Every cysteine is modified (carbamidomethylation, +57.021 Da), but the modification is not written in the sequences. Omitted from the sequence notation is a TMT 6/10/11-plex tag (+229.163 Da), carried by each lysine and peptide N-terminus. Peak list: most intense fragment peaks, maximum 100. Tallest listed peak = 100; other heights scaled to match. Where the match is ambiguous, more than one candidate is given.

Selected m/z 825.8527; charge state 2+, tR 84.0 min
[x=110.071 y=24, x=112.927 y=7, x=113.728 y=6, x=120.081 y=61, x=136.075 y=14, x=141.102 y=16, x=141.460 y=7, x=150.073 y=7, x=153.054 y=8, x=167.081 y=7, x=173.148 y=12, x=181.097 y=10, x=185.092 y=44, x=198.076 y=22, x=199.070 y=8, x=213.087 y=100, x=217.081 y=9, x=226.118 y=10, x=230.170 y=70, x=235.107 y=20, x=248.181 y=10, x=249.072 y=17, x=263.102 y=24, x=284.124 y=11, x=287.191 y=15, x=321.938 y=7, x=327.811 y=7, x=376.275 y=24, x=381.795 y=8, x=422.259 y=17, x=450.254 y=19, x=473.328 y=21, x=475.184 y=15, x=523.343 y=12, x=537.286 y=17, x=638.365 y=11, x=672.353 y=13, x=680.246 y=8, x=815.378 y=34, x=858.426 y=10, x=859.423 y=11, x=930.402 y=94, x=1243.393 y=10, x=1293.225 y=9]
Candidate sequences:
* GYSYDDIPDFDD, 0.99
Elemental formula: C71[13C]4H100N13[15N]O28
Calculated mass: 1649.6936 Da
Precursor error: -1.7 ppm
Matched intensity: 42%
Bond coverage: 6 of 11
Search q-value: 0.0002
From protein: Transmembrane protein 230 (TMEM230, Q96A57)
Organism: Homo sapiens
Neutral mass: 1649.691 Da
What each peak is:
249.072	y2
287.191	b1
450.254	b2
537.286	b3
815.378	b5
930.402	b6
422.259	a2
475.184	internal PDFD
120.081	imm(F)
136.075	imm(Y)
230.170	whole tag

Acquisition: The specimen is from Homo sapiens. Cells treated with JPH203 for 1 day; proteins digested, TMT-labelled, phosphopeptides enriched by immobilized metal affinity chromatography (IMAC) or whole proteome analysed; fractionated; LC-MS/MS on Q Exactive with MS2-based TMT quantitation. The sample: strain: HuCCT1; material: biliary tract cancer cells; extract: IMAC phosphopeptide enrichment. Cleavage enzyme: trypsin. Acquisition instrument: Q Exactive.